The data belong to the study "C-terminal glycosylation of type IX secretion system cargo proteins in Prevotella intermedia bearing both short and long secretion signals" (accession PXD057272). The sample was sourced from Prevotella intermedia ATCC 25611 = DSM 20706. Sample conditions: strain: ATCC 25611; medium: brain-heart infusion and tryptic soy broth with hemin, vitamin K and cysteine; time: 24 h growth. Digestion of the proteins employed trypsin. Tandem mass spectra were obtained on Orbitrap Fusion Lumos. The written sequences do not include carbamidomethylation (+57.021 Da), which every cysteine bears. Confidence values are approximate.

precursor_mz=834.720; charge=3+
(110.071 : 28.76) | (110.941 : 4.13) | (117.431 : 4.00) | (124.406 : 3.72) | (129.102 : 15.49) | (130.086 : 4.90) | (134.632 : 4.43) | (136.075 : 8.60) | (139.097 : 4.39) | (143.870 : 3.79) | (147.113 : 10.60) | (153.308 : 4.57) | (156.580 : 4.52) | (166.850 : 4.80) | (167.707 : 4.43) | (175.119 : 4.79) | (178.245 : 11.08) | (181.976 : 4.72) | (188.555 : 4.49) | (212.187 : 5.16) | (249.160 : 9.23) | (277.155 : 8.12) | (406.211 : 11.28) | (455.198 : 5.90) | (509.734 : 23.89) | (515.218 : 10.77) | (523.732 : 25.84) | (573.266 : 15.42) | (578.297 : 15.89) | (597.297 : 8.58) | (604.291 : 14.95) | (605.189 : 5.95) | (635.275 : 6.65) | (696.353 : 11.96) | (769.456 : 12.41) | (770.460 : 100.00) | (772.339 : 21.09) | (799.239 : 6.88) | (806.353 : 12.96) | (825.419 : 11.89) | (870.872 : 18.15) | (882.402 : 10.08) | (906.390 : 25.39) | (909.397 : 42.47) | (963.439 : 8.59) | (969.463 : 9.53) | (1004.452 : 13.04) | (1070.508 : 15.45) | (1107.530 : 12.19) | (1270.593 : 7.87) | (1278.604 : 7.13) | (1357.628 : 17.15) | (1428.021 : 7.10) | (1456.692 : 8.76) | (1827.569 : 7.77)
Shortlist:
1. DRYEAHHHVSYTDEAITACVK, probability 0.99
PTMs: only the fixed ones
Calculated mass: 2501.1394 Da
Share of listed intensity explained: 49%
Backbone bonds with an ion: 13 of 20
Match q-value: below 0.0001
Residues the ladder does not order: D1-A5, T12-D13, T17-A18, C19-V20
Peaks accounted for: y1+ = 147.113, y3+ = 406.211, y5+ = 578.297, y10+ = 1107.530, y11+ = 1270.593, y12+ = 1357.628, y13+ = 1456.692, b5+ = 635.275, b6+ = 772.339, b7+ = 909.397, b7++ = 455.198, b8++ = 523.732, b9++ = 573.266, b13++ = 806.353, b14++ = 870.872, b15++ = 906.390, y1-H2O+ = 129.102, y1-NH3+ = 130.086, b8-NH3++ = 515.218, b17-H2O++ = 1004.452, imm H = 110.071, imm Y = 136.075
Further peaks fit a co-eluting peptide: IYLAHTDKESFTSR [z=2] - y1+ = 175.119, b2+ = 277.155, y5+ = 597.297, y8+ = 969.463, y9+ = 1070.508, y11+ = 1278.604